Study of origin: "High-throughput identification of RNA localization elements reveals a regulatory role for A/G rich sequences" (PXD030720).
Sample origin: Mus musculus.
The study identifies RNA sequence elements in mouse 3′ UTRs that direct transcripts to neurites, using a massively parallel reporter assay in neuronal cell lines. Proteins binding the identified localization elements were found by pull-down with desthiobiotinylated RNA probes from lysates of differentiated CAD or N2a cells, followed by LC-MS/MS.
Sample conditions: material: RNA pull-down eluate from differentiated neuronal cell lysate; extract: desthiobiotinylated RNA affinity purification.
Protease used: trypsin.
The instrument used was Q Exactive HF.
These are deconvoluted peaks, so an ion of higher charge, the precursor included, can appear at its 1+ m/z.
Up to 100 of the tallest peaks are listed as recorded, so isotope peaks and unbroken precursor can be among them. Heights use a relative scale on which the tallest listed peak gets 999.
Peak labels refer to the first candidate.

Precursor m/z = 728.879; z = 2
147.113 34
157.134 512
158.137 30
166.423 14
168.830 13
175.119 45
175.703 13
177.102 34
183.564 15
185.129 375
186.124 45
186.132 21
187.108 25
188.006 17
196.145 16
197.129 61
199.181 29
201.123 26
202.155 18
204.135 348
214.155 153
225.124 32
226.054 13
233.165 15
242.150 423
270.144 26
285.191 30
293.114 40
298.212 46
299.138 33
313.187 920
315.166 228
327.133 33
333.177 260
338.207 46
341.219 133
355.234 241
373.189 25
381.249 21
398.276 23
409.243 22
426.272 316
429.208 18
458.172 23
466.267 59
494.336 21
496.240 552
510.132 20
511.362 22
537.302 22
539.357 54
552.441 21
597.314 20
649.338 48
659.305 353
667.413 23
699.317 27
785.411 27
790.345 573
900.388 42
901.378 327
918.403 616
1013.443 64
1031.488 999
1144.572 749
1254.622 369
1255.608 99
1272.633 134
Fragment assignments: 147.113 [y1], 204.135 [y2], 333.177 [y3], 496.240 [y4], 659.305 [y5], 790.345 [y6], 918.403 [y7], 1031.488 [y8], 1144.572 [y9], 1272.633 [y10], 185.129 [b2], 313.187 [b3], 426.272 [b4], 539.357 [b5], 667.413 [b6], 186.124 [y2-H2O], 187.108 [y2-NH3], 315.166 [y3-H2O], 900.388 [y7-H2O], 901.378 [y7-NH3], 1254.622 [y10-H2O], 1255.608 [y10-NH3], 409.243 [b4-NH3], 157.134 [a2], 285.191 [a3], 398.276 [a4], 511.362 [a5], 214.155 [internal LQ-CO], 242.150 [internal LQ], 293.114 [internal YE], 299.138 [internal YY-CO], 327.133 [internal YY], 355.234 [internal LQL], 373.189 [internal LQM], 458.172 [internal MYY], 158.137 [a2 isotope], 186.132 [b2 isotope]
Candidates, best first:
1) ALQLLQMYYEGK | secure
PTMs: none | Molecular formula: C67H105N15O19S | Monoisotopic mass: 1455.7432 Da | Bonds covered: 10 of 11 | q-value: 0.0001 | Protein: RNA cytidine acetyltransferase (Nat10, Q8K224) | Position in protein: 644-655 | Measured neutral mass: 1455.743 Da | Residues whose order the peaks leave open: A1-L2